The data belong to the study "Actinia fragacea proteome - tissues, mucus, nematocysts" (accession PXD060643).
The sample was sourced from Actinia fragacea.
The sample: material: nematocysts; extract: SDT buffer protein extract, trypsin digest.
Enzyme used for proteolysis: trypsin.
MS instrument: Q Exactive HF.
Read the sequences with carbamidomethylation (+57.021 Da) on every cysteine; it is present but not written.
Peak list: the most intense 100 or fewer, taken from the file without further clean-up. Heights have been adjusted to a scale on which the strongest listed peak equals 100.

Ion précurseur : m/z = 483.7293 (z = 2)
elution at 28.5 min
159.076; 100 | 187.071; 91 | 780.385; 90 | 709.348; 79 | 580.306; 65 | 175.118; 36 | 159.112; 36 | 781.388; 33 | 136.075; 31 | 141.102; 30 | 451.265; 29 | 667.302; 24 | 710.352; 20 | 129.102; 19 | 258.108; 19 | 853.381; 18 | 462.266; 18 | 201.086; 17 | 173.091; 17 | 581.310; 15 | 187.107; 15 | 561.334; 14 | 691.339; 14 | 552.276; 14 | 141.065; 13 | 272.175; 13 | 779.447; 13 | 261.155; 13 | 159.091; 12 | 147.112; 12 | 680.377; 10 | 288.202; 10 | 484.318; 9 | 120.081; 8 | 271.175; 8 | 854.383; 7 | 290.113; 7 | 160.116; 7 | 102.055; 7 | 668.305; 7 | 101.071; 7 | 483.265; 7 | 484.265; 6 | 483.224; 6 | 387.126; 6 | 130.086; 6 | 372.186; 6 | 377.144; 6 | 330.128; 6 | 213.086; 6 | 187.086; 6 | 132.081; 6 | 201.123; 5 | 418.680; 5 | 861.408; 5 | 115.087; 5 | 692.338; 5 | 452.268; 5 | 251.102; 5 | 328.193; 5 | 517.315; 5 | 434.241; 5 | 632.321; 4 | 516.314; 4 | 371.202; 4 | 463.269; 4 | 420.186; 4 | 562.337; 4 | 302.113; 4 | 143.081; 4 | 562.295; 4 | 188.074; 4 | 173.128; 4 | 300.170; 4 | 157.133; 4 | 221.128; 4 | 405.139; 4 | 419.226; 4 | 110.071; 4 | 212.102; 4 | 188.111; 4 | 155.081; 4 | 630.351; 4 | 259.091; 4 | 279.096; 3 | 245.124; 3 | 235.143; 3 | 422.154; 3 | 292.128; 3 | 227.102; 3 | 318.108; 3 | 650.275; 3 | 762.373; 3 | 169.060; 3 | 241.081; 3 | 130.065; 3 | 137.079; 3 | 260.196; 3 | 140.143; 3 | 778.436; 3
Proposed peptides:
1) DAAEEYIR | 99%
Modifications: none
Elemental formula: C41H63N11O16
Precursor mass error: -1.4 ppm
Intensity explained: 58%
Backbone bonds with an ion: 6 of 7
From protein: Gelsolin-like protein 2 (LOC116299201, A0A6P8I6U1)
Protein positions: 237-244
Observed mass: 965.444 Da
Residues the ladder does not order: D1-A2
Annotation: 159.076 -> a2, 187.071 -> b2, 780.385 -> y6, 709.348 -> y5, 580.306 -> y4, 175.118 -> y1, 781.388 -> y6 isotope, 136.075 -> immonium Y, 451.265 -> y3, 710.352 -> y5 isotope, 258.108 -> b3, 201.086 -> internal AE, 173.091 -> internal AE-CO, 581.310 -> y4 isotope, 691.339 -> y5-H2O, 288.202 -> y2, 271.175 -> y2-NH3, 102.055 -> immonium E, 330.128 -> internal AEE, 115.087 -> internal AA-CO, 692.338 -> y5-H2O isotope, 452.268 -> y3 isotope, 434.241 -> y3-NH3, 143.081 -> internal AA, 562.295 -> y4-H2O, 188.074 -> b2 isotope, 259.091 -> internal EE, 422.154 -> internal EEY, 762.373 -> y6-H2O, 169.060 -> b2-H2O, 241.081 -> internal EE-H2O, 137.079 -> immonium Y isotope